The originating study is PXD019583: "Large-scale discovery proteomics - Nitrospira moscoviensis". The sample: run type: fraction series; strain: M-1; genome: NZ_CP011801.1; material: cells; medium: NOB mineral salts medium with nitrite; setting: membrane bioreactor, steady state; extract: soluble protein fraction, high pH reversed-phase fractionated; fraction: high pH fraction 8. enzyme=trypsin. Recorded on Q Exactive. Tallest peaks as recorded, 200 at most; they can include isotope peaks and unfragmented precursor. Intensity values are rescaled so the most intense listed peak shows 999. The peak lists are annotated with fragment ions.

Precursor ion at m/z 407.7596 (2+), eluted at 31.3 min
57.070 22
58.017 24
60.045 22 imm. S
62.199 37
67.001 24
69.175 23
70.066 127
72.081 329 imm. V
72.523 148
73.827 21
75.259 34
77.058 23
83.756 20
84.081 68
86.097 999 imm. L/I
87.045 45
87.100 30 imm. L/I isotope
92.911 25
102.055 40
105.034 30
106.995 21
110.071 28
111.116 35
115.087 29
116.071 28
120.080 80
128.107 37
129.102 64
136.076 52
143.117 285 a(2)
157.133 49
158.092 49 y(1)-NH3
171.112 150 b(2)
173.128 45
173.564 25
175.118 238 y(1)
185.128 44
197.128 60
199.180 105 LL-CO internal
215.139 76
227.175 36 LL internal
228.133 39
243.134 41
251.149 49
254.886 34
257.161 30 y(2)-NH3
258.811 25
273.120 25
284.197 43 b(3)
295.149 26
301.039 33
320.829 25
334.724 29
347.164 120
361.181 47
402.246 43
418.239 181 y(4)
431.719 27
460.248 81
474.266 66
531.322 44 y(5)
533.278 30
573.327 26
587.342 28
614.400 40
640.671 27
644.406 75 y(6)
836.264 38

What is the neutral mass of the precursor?
The m/z less the proton mass (1.00728), all multiplied by 2, is 813.505 Da.

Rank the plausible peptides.
* AVLLGSVR: confident, 99%

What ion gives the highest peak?
Peak m/z 86.097 -> imm. L/I: the immonium ion of leucine or isoleucine.

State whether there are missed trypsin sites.
No, none.

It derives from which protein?
Pantothenate synthetase (panC, A0A0K2G7K0), residues 267 to 274.